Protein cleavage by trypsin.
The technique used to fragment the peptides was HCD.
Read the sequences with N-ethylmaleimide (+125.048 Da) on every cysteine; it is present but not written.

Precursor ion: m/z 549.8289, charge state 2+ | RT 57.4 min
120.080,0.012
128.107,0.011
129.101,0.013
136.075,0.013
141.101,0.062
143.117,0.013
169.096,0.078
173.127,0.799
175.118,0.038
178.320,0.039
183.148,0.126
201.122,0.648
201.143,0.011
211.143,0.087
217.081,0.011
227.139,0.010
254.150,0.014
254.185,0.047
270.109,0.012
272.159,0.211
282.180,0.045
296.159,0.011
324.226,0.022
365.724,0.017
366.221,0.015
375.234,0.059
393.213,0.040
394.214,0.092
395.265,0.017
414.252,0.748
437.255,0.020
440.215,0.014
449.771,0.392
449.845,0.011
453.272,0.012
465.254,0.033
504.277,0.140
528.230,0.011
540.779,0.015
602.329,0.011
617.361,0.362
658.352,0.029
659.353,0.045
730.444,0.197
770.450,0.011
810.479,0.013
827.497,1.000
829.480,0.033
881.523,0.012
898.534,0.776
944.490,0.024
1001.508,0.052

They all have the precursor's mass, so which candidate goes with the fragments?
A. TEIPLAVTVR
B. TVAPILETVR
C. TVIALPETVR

TVAPILETVR, listed as B. For the b and y ions, the match counts are 2 for A, 12 for B and 6 for C.

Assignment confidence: 0.99
Fragment assignments: 141.101 = AP-CO internal, 169.096 = AP internal, 173.127 = a2, 175.118 = y1, 183.148 = PI-CO internal, 201.122 = b2, 211.143 = PI internal, 254.150 = b3-H2O, 272.159 = b3, 282.180 = API internal, 324.226 = PIL internal, 365.724 = y6++, 375.234 = y3, 395.265 = APIL internal, 414.252 = y7++, 449.771 = y8++, 453.272 = PILE internal, 504.277 = y4, 617.361 = y5, 730.444 = y6, 827.497 = y7, 898.534 = y8